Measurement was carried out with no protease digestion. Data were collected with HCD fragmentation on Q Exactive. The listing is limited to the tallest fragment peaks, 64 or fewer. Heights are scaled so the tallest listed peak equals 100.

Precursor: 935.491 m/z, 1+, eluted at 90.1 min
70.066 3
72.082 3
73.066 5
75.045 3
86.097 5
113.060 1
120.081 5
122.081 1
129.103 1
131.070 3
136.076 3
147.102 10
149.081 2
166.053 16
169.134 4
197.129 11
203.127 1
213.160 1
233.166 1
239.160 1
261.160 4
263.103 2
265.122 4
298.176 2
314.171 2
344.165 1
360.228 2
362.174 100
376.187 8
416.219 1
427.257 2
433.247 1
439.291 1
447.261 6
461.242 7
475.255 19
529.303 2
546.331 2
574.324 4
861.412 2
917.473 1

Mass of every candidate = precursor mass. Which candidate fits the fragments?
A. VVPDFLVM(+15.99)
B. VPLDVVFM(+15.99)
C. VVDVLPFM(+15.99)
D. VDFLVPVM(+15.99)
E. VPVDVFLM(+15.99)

VDFLVPVM(+15.99), choice D. How many b and y ions match? 2 for A, 2 for B, 2 for C, 6 for D and 2 for E.

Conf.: 99%
What each peak is:
  70.066 imm(P)
  72.082 imm(V)
  86.097 imm(L/I)
  120.081 imm(F)
  166.053 y1
  169.134 VP-CO internal
  197.129 VP internal
  213.160 LV internal
  233.166 FL-CO internal
  261.160 FL internal
  263.103 DF internal
  265.122 y2
  298.176 y3-CH4SO
  344.165 y3-H2O
  360.228 FLV internal
  362.174 b3
  376.187 DFL internal
  447.261 a4
  461.242 y4
  475.255 b4
  546.331 a5
  574.324 b5
  917.473 precursor-H2O